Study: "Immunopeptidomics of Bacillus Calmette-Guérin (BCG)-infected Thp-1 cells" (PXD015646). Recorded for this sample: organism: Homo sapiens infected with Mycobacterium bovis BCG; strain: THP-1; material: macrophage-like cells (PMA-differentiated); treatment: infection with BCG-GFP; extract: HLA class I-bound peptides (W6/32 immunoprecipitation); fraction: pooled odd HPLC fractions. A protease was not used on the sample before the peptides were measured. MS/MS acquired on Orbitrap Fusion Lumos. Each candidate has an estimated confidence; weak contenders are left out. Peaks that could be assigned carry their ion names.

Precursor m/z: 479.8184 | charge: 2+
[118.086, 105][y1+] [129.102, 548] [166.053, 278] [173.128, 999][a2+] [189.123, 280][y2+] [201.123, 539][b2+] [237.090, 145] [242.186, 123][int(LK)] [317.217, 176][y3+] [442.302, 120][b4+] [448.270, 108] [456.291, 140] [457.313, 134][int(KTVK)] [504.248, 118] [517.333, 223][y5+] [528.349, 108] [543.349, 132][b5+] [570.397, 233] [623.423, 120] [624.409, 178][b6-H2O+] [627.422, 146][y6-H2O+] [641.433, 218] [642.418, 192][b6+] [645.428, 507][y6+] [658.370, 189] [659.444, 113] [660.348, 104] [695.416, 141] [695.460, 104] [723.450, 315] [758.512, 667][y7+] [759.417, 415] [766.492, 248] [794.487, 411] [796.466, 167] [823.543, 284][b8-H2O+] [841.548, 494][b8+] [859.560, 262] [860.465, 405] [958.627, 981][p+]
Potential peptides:
1. SLLKTVKAV, probability 0.99
Molecular formula: C44H83N11O12
Error: -0.0 ppm
Explained intensity: 56%